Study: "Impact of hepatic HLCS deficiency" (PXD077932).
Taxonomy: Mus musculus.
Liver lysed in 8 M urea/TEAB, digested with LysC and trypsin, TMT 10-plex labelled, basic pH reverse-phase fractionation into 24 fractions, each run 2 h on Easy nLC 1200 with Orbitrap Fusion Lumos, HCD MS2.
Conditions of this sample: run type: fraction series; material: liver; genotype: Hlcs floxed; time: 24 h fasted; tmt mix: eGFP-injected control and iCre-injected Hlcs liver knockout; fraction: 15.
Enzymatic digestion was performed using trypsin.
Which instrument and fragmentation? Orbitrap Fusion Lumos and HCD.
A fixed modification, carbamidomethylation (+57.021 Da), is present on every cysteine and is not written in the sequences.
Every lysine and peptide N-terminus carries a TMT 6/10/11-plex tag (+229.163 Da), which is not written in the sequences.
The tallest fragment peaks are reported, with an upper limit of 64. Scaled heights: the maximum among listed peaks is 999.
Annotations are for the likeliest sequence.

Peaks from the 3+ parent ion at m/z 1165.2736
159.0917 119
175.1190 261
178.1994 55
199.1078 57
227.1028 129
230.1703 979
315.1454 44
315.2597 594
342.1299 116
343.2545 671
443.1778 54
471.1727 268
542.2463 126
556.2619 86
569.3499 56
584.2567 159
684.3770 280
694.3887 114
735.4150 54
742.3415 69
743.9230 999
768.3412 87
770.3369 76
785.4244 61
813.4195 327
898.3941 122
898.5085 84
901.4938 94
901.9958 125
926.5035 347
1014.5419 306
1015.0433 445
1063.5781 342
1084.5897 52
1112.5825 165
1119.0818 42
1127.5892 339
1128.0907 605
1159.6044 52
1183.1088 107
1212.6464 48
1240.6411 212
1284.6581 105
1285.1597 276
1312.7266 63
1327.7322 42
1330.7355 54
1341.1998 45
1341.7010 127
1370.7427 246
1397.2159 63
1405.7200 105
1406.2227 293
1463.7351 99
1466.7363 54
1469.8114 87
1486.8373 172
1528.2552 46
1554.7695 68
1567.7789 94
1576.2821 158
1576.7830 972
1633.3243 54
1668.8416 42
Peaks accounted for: {"y1": 175.1190, "y9": 1063.5781, "y12^2": 694.3887, "y13": 1486.8373, "y13^2": 743.9230, "y16^2": 901.4938, "y18^2": 1014.5419, "y20^2": 1127.5892, "y22^2": 1284.6581, "y23^2": 1341.1998, "y24^2": 1405.7200, "y27^2": 1576.2821, "b1": 343.2545, "b3": 569.3499, "b4": 684.3770, "b5": 813.4195, "b6": 926.5035, "b7": 1112.5825, "b8": 1240.6411, "b10": 1466.7363, "y12-17": 1370.7427, "y13-17": 1469.8114, "y13-17^2": 735.4150, "y20-17^2": 1119.0818, "y21-17^2": 1183.1088, "y24-17^2": 1397.2159, "y27-17^2": 1567.7789, "b23-18^2": 1406.2227, "a1": 315.2597, "a5": 785.4244, "a6": 898.5085, "a7": 1084.5897, "a8": 1212.6464, "p-17^3": 1159.6044, "PE-28 internal": 199.1078, "PE internal": 227.1028, "WQ internal": 315.1454, "PED internal": 342.1299, "EPES internal": 443.1778, "PEDE internal": 471.1727, "PESLD internal": 542.2463, "PEDEI internal": 584.2567, "PEDEIW internal": 770.3369, "Imm-W": 159.0917, "intact tag": 230.1703, "y16^2 13C": 901.9958, "y18^2 13C": 1015.0433, "y20^2 13C": 1128.0907, "y22^2 13C": 1285.1597, "y23^2 13C": 1341.7010}
Candidates:
1. IPEDEIWQPEPESLDVPARPITSTFLER	90%
Molecular formula: C155[13C]4H246N37[15N]O50
Intensity explained: 85%
Protein match: Amine oxidase [flavin-containing] B (Maob, Q8BW75)
Protein's organism: Mus musculus
Order not shown by the fragments: P2-E3, P9-E10, P11-E12, S13-D15, P17-R19, P20-E27